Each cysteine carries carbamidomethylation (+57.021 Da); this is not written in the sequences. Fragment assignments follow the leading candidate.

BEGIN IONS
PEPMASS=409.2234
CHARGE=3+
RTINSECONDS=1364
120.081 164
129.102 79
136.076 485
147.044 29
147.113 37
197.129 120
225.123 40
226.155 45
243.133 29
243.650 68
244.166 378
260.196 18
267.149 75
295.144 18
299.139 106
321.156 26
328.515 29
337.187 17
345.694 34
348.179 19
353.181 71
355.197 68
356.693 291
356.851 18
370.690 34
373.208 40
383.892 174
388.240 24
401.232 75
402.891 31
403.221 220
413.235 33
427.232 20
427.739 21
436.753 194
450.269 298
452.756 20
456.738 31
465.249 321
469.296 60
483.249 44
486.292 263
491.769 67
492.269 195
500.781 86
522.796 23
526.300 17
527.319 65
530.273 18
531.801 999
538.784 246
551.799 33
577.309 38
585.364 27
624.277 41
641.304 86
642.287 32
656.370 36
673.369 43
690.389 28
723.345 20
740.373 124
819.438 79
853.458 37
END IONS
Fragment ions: 147.113 = y(1) +K; 244.166 = y(2) +P; 373.208 = y(3) +E; 486.292 = y(4) +L; 243.650 = y(4)(2+); 585.364 = y(5) +V; 450.269 = y(8)(2+) +RTG; 531.801 = y(9)(2+) +Y; 641.304 = b(5); 321.156 = b(5)(2+); 740.373 = b(6) +V; 370.690 = b(6)(2+); 853.458 = b(7) +L; 427.232 = b(7)(2+); 129.102 = y(1)-H2O; 226.155 = y(2)-H2O; 355.197 = y(3)-H2O; 522.796 = y(9)-H2O(2+); 624.277 = b(5)-NH3; 723.345 = b(6)-NH3; 299.139 = a(2); 403.221 = precursor-H2O(3+); 225.123 = LE-H2O internal; 243.133 = LE internal; 136.076 = imm. Y
Candidate peptides: {"YYRTGVLEPK": "99%"}
Modifications: none | Mass error: -1.5 ppm | Matched intensity: 55% | Bond coverage: 7 of 9 | Neutral mass: 1224.648 Da

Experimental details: Conditions of this sample: run type: standard. Fragmentation | HCD. These are synthetic peptides, not a digest.